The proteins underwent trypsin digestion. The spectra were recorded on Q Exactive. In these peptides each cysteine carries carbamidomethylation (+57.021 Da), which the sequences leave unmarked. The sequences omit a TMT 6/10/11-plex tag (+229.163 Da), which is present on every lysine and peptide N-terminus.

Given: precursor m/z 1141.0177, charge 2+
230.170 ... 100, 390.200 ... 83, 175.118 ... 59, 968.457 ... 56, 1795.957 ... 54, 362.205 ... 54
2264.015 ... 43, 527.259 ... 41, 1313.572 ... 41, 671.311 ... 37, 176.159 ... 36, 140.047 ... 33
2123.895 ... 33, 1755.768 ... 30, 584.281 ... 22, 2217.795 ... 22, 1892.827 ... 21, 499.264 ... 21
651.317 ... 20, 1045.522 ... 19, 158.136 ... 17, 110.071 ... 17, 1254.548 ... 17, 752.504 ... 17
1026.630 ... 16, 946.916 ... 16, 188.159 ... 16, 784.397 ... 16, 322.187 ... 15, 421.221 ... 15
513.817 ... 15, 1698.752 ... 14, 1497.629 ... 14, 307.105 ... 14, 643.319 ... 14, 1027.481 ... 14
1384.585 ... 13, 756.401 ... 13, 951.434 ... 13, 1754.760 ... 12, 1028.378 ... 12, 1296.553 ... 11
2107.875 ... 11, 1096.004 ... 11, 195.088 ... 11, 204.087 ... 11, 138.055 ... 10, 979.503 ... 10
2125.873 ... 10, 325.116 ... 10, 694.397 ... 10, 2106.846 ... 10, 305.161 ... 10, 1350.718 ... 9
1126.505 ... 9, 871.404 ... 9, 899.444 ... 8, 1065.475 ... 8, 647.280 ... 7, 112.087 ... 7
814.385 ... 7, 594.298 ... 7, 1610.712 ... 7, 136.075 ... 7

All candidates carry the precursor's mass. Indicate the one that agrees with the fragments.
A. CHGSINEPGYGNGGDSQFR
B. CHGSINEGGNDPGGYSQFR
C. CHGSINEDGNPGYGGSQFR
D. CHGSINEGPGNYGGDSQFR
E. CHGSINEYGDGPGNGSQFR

Answer: C
Series b and y, matched ions: 12 for A, 13 for B, 18 for C, 12 for D and 13 for E.

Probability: 99%
Matched peaks: 110.071 = immonium H | 112.087 = immonium R-17 | 136.075 = immonium Y | 175.118 = y1 | 195.088 = int HG | 230.170 = tag ion | 305.161 = y2-17 | 322.187 = y2 | 362.205 = a1 | 390.200 = b1 | 499.264 = a2 | 527.259 = b2 | 584.281 = b3 | 594.298 = y5 | 643.319 = a4 | 651.317 = y6 | 671.311 = b4 | 756.401 = a5 | 784.397 = b5 | 814.385 = y7 | 871.404 = y8 | 951.434 = y9-17 | 968.457 = y9 | 1027.481 = b7 | 1065.475 = y10-17 | 1254.548 = y12 | 1296.553 = b10-17 | 1313.572 = b10 | 1497.629 = y14 | 1610.712 = y15 | 1754.760 = y17